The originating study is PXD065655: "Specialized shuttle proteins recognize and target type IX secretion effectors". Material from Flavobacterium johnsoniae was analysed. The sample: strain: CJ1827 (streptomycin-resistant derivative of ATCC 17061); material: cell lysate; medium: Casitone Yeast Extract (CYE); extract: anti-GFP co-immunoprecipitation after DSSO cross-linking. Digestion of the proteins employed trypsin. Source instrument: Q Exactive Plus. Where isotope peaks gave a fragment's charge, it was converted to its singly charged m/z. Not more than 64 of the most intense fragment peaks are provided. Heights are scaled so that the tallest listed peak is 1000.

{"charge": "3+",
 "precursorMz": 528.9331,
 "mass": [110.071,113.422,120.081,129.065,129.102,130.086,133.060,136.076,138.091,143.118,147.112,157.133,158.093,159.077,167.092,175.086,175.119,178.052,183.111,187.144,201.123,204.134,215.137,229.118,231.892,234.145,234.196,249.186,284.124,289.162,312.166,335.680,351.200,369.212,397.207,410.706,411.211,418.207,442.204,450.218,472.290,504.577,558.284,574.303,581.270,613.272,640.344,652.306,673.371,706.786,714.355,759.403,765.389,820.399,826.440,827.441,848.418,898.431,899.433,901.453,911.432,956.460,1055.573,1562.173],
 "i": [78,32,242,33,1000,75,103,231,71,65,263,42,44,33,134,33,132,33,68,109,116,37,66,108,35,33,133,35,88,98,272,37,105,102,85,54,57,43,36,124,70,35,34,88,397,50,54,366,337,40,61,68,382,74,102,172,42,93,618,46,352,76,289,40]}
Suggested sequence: KM(+15.99)IANVM(+15.99)LAYENR, confident, 99%
Chemical formula: C67H113N19O21S2
Backbone bonds with an ion: 8 of 12
Neutral mass: 1583.777 Da
Order not fixed by the main ion series: K1-N5
Annotation: 175.119: y1 +R, 289.162: y2 +N, 418.207: y3 +E, 581.270: y4 +Y, 652.306: y5 +A, 765.389: y6 +L, 574.303: b5, 673.371: b6 +V, 820.399: b7 +M(+15.99), 410.706: b7²⁺, 158.093: y1-NH3, 136.076: Y immonium, 411.211: b7²⁺ isotope